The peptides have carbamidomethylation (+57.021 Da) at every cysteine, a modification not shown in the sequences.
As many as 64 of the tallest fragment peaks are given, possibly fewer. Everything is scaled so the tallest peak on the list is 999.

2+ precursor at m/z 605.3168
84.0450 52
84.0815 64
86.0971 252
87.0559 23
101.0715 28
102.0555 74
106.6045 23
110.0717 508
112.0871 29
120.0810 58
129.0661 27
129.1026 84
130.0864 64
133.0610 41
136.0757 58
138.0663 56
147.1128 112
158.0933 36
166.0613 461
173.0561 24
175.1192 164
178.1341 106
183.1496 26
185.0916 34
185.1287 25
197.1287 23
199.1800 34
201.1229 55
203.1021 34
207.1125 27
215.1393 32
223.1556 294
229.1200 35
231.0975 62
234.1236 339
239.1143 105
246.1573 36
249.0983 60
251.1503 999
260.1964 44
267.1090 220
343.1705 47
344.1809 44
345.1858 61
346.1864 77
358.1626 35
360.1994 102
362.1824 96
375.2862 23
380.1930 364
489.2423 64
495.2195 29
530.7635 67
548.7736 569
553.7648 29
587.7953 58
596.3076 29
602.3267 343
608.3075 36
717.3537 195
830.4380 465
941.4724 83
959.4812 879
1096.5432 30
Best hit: LHELDLENAR
Confidence: 0.99
PTMs: none
Chemical formula: C51H84N16O18
Error: +3.4 ppm
Bond coverage: 9 of 9
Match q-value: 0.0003
Taxon: Caenorhabditis elegans
Neutral mass: 1208.619 Da
Stretches of unproven order: none
Assignments:
mz,ion
84.0450,imm(E-H2O)
86.0971,imm(L/I)
87.0559,imm(N)
102.0555,imm(E)
110.0717,imm(H)
112.0871,imm(R-NH3)
158.0933,y1-NH3
175.1192,y1
201.1229,int LD-CO
223.1556,a2
229.1200,int LD
239.1143,int HE-CO
246.1573,y2
249.0983,int HE-H2O
251.1503,b2
267.1090,int HE
343.1705,y3-NH3
358.1626,int ELD
360.1994,y3
362.1824,b3-H2O
380.1930,b3
489.2423,y4
495.2195,int HELD
548.7736,y9++
596.3076,parent-H2O++
602.3267,y5
608.3075,b5
717.3537,y6
830.4380,y7
941.4724,y8-H2O
959.4812,y8
1096.5432,y9

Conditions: Species listed for the study: Caenorhabditis elegans and Homo sapiens. Protein digestion was performed with trypsin. The instrument in this experiment was Q Exactive HF; ions were fragmented by HCD.